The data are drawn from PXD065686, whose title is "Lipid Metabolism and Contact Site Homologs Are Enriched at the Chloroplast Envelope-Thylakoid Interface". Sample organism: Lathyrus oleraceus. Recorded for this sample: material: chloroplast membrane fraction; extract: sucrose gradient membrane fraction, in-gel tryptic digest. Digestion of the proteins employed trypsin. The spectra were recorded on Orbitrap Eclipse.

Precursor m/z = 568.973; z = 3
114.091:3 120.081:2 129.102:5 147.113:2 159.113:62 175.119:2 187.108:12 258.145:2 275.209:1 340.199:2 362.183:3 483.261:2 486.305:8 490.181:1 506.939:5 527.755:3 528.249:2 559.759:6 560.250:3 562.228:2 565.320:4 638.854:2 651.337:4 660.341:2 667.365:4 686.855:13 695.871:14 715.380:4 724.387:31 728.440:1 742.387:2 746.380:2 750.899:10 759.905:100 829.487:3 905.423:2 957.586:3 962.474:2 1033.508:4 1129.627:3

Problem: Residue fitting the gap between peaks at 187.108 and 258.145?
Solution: The spacing comes out at 71.037. That corresponds to alanine (A), residue mass 71.037.

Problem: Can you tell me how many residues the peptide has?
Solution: The peptide has 17 residues.

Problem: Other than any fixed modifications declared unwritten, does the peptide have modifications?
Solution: No.

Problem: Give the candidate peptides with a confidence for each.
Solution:
1) SVAGGGFGDKTNKPNKK | 99%

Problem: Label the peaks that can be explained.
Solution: 120.08 [immonium F], 129.10 [y1-H2O], 147.11 [y1], 159.11 [a2], 187.11 [b2], 258.15 [b3], 275.21 [y2], 340.20 [int(NKP)], 483.26 [y14^3+], 486.31 [y4], 506.94 [y15^3+], 565.32 [y10^2+], 638.85 [y11^2+], 667.37 [y12^2+], 695.87 [y13^2+], 715.38 [y14-H2O^2+], 724.39 [y14^2+], 728.44 [y6], 750.90 [y15-H2O^2+], 759.91 [y15^2+], 829.49 [y7], 957.59 [y8], 1129.63 [y10]